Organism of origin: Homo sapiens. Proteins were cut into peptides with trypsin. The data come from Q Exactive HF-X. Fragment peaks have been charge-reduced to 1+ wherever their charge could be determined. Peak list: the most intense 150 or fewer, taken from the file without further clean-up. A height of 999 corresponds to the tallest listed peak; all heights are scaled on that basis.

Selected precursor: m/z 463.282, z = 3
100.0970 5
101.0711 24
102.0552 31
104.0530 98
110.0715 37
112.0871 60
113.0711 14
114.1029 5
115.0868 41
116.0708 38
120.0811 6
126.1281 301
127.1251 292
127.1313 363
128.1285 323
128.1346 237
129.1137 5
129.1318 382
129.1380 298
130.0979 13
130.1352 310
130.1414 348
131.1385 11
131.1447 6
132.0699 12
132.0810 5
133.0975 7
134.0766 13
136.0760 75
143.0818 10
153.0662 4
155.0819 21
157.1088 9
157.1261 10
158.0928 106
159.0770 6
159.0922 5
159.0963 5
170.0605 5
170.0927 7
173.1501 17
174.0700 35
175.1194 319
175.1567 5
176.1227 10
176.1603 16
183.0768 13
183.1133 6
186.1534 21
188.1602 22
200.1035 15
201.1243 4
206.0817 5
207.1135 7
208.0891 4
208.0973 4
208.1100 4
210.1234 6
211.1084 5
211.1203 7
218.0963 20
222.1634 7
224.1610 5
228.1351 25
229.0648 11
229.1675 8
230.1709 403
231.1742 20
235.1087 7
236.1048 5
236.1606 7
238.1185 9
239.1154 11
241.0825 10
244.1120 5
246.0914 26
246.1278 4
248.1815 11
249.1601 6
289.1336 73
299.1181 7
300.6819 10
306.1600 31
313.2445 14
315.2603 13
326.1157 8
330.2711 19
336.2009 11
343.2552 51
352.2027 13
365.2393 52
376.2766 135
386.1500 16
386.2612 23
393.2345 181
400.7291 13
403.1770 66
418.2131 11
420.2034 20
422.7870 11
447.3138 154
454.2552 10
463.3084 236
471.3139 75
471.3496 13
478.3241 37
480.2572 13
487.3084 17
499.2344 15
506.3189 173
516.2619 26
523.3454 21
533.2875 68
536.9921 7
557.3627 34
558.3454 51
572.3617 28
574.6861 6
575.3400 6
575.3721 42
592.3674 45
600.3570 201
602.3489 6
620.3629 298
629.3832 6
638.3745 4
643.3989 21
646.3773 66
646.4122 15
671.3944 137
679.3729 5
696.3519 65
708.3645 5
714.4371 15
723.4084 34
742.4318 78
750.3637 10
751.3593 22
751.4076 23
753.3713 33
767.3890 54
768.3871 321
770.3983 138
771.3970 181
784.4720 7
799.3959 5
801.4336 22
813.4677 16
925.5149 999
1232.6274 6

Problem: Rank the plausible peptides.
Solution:
  (tmt)-LQEAAAQAK(tmt), 99%

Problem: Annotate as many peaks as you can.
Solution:
m/z 101.0711: imm Q
m/z 102.0552: imm E
m/z 126.1281: reporter
m/z 127.1251: reporter
m/z 127.1313: reporter
m/z 128.1285: reporter
m/z 128.1346: reporter
m/z 129.1318: reporter
m/z 129.1380: reporter
m/z 130.1352: reporter
m/z 130.1414: reporter
m/z 131.1385: reporter
m/z 131.1447: reporter
m/z 224.1610: y2²⁺
m/z 230.1709: whole tag
m/z 231.1742: whole tag iso1
m/z 315.2603: a1
m/z 343.2552: b1
m/z 376.2766: y1
m/z 447.3138: y2
m/z 471.3139: b2
m/z 557.3627: y3-H2O
m/z 558.3454: y3-NH3
m/z 572.3617: a3
m/z 575.3721: y3
m/z 600.3570: b3
m/z 629.3832: y4-NH3
m/z 643.3989: a4
m/z 646.4122: y4
m/z 671.3944: b4
m/z 714.4371: a5
m/z 742.4318: b5
m/z 813.4677: b6